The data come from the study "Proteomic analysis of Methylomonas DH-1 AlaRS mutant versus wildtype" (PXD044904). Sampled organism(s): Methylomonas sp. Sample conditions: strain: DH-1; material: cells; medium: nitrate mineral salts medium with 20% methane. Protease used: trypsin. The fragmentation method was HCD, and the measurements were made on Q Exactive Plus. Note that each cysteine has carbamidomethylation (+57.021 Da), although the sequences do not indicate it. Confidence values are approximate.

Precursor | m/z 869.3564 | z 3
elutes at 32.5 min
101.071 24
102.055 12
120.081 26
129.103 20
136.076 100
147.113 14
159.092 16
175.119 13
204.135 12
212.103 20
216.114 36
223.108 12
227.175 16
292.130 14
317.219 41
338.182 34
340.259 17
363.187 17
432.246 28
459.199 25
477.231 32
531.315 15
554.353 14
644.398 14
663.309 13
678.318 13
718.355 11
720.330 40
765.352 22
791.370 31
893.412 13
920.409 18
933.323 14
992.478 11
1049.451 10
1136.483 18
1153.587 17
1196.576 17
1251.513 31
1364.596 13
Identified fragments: y1 = 147.11; y3 = 363.19; y4 = 477.23; y5 = 663.31; y6 = 720.33; y7 = 791.37; y8 = 920.41; y9 = 1049.45; y10 = 1136.48; y11 = 1251.51; y12 = 1364.60; b4 = 459.20; y1-H2O = 129.10; internal YQ = 292.13; imm Q = 101.07; imm E = 102.06; imm Y = 136.08; imm W = 159.09
Peptide call: WNTGMGGCSYQIDSEEAGWNSEK
P(correct): 99%
Could also be: -
Calculated mass: 2605.0486 Da; Precursor error: -0.5 ppm; Matched intensity: 52%; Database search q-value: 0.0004; Source protein: Glutamine synthetase (glnA, A0A177MV67); Location: 141-163; Measured neutral mass: 2605.047 Da; Stretches of unproven order: W1-G4, M5-Q11, S21-E22